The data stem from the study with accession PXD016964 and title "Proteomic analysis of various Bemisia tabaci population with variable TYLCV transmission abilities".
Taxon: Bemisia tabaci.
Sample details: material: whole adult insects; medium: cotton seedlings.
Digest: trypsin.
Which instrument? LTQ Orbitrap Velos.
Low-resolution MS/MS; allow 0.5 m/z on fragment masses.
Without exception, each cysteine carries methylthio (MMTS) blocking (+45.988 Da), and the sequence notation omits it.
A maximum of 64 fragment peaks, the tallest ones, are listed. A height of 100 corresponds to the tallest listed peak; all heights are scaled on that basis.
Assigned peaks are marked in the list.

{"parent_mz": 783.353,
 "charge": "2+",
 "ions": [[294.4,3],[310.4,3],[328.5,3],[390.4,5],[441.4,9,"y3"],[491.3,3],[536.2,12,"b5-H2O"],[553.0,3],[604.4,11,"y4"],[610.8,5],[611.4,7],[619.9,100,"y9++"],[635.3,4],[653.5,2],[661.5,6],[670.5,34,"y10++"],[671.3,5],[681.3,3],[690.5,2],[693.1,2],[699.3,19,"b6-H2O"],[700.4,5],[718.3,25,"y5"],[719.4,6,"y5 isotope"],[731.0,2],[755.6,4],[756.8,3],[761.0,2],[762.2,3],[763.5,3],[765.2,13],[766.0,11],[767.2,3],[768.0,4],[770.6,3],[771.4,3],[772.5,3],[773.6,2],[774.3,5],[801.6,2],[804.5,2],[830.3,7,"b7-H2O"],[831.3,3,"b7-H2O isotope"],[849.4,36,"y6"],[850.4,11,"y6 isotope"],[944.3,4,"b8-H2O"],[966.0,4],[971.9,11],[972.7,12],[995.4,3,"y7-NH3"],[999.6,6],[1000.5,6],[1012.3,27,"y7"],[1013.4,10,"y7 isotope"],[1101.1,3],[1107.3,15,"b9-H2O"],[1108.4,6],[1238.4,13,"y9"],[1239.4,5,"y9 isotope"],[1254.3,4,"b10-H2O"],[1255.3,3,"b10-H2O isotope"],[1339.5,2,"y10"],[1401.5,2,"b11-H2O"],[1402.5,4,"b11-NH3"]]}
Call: EPTPEYMNYFFK
Est. probability: 0.99
Molecular formula: C75H100N14O21S
Intensity explained: 67%
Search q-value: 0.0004
Observed mass: 1564.691 Da
Residues the ladder does not order: E1-P2, P4-E5, F10-K12